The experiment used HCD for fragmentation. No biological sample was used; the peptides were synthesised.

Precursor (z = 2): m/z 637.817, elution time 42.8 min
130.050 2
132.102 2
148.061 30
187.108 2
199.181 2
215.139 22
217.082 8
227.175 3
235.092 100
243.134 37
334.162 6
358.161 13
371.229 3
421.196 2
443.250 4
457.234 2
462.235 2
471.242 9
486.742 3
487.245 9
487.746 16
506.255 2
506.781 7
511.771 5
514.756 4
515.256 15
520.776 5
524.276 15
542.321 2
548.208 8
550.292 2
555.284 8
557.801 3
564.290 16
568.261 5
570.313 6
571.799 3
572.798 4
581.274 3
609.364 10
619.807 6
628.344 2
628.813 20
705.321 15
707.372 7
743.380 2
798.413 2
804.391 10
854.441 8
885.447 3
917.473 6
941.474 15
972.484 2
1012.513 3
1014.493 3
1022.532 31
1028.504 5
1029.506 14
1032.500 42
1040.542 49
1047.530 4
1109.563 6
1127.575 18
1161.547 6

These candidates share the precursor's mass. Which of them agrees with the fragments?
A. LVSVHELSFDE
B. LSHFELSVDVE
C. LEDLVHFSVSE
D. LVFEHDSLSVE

Answer: C

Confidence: 0.99
Labelled peaks: y2+ 235.092 | b9+ 1040.542 | y9+ 1032.500 | b2+ 243.134 | b9-H2O+ 1022.532 | y1+ 148.061 | a2+ 215.139 | precursor-H2O++ 628.813 | b10+ 1127.575 | b10++ 564.290 | b8+ 941.474 | y6+ 705.321 | b3+ 358.161 | y7+ 804.391 | b4+ 471.242 | b7+ 854.441 | y2-H2O+ 217.082 | b10-H2O++ 555.284 | b6+ 707.372 | y3+ 334.162 | y10+ 1161.547 | y8+ 917.473 | b5+ 570.313 | b10-H2O+ 1109.563 | b9-H2O++ 511.771 | b9++ 520.776 | y5+ 568.261 | a4+ 443.250 | y10++ 581.274 | y9-H2O+ 1014.493 | b8-H2O++ 462.235 | y4+ 421.196 | y1-H2O+ 130.050 | internal SV 187.108 | a5+ 542.321